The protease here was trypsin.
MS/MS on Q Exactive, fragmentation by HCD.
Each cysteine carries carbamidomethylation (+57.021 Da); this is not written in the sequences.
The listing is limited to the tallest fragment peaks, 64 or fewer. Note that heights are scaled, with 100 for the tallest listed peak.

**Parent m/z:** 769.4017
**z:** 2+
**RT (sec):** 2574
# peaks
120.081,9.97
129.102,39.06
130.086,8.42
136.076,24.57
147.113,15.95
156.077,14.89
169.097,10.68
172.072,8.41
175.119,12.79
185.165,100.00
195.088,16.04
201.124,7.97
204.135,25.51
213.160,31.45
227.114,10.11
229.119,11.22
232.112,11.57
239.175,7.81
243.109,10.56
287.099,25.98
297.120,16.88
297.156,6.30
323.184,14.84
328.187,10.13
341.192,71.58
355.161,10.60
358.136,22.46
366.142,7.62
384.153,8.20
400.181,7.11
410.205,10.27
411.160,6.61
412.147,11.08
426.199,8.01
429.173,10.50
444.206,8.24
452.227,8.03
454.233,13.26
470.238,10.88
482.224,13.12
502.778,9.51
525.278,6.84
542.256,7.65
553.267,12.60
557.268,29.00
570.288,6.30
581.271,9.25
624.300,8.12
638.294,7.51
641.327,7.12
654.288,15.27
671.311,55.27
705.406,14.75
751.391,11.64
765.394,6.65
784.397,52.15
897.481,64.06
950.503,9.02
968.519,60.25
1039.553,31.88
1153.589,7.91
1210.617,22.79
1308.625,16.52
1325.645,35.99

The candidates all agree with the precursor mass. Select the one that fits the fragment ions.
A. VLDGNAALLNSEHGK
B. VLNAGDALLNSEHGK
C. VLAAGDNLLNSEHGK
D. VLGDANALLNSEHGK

Best fit: A
Tally of matched b and y ions: 17 for A, 13 for B, 11 for C and 14 for D.

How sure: near certain, 99%
Marked peaks:
147.11 → y1
204.14 → y2
341.19 → y3
470.24 → y4
557.27 → y5
671.31 → y6
784.40 → y7
897.48 → y8
968.52 → y9
1039.55 → y10
1153.59 → y11
1210.62 → y12
1325.65 → y13
213.16 → b2
328.19 → b3
570.29 → b6
641.33 → b7
129.10 → y1-H2O
130.09 → y1-NH3
323.18 → y3-H2O
452.23 → y4-H2O
654.29 → y6-NH3
950.50 → y9-H2O
1308.63 → y13-NH3
482.22 → b5-NH3
553.27 → b6-NH3
624.30 → b7-NH3
185.17 → a2
172.07 → int(GN)
195.09 → int(HG)
201.12 → int(LD-CO)
229.12 → int(LD)
243.11 → int(GNA)
287.10 → int(DGN)
358.14 → int(DGNA)
400.18 → int(LDGN)
411.16 → int(SEHG)
444.21 → int(LNSE)